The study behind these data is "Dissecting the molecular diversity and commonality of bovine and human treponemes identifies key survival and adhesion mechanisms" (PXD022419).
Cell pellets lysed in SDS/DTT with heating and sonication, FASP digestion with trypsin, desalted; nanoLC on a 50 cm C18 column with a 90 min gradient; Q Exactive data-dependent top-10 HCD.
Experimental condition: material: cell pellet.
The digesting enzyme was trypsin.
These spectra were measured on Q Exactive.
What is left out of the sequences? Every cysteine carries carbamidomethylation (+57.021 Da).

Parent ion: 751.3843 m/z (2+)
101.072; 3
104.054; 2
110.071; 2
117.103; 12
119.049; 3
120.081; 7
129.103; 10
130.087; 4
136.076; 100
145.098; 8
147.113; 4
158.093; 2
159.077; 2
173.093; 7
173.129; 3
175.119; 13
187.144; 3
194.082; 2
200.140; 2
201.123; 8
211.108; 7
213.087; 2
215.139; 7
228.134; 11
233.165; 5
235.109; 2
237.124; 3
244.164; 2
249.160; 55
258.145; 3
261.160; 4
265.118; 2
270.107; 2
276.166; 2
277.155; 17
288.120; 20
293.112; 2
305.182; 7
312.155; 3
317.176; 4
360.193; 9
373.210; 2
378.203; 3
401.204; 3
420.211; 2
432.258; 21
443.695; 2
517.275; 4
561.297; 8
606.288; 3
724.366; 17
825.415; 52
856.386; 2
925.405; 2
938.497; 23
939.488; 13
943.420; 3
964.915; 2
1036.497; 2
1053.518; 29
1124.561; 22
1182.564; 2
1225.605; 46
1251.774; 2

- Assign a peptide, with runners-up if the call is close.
  YLTADITYEGVTR (99%)

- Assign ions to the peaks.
  immonium Y (136.076) | int TA-CO (145.098) | y1-NH3 (158.093) | int TA (173.093) | int VT-CO (173.129) | y1 (175.119) | int LT-CO (187.144) | int VT (201.123) | int LT (215.139) | int TY-CO (237.124) | a2 (249.160) | int GVT (258.145) | int TY (265.118) | int TAD-H2O (270.107) | y2 (276.166) | b2 (277.155) | int TAD (288.120) | int YE (293.112) | b3-H2O (360.193) | b3 (378.203) | int LTAD (401.204) | y4 (432.258) | y5 (561.297) | y6 (724.366) | y7 (825.415) | y8 (938.497) | y9-NH3 (1036.497) | y9 (1053.518) | y10 (1124.561) | y11 (1225.605)

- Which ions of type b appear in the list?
  b2 and b3.

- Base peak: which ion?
  mz=136.076; ion=immonium Y; description=the immonium ion of tyrosine

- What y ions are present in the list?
  y1, y2, y4, y5, y6, y7, y8, y9, y10 and y11.